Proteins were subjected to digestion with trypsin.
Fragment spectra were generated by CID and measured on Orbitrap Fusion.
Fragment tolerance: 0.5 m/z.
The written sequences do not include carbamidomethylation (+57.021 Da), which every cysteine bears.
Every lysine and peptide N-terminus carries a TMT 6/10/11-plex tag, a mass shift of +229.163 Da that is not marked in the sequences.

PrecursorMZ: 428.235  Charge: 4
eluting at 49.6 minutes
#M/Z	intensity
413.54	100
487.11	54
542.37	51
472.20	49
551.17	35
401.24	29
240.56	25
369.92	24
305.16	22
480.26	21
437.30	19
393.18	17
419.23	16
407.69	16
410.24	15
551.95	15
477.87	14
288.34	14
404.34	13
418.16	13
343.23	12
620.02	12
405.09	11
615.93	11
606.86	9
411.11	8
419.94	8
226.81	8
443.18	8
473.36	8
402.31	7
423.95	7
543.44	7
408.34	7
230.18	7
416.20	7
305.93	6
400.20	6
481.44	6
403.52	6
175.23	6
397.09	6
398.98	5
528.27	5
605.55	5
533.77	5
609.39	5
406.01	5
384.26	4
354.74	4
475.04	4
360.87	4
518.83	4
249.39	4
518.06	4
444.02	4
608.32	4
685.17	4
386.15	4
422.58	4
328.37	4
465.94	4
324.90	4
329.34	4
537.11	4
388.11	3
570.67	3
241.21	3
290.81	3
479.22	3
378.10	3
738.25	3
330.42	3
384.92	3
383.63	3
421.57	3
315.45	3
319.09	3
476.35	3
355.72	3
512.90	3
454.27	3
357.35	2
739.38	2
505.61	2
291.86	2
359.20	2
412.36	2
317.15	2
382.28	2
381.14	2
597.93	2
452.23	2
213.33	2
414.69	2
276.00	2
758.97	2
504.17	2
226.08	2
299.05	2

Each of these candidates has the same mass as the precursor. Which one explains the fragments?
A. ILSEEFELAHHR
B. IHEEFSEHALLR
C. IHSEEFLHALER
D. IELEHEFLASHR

Choose B, IHEEFSEHALLR.

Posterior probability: 99%
Fragment matches: 413.54 y7²⁺ or b8³⁺; 487.11 y8²⁺ or b6²⁺; 542.37 b7-H2O²⁺ or y9-H2O²⁺; 472.20 y4; 551.17 y9²⁺ or b7²⁺; 401.24 y3; 240.56 b2²⁺; 369.92 y6²⁺ or b4²⁺; 305.16 b3²⁺ or y5²⁺; 480.26 b2; 437.30 b9³⁺; 477.87 b6-H2O²⁺ or y8-H2O²⁺; 404.34 y7-H2O²⁺; 343.23 b1; 620.02 b8²⁺; 615.93 y10²⁺; 606.86 y10-H2O²⁺; 473.36 y4 isotope; 402.31 y3 isotope; 481.44 b2 isotope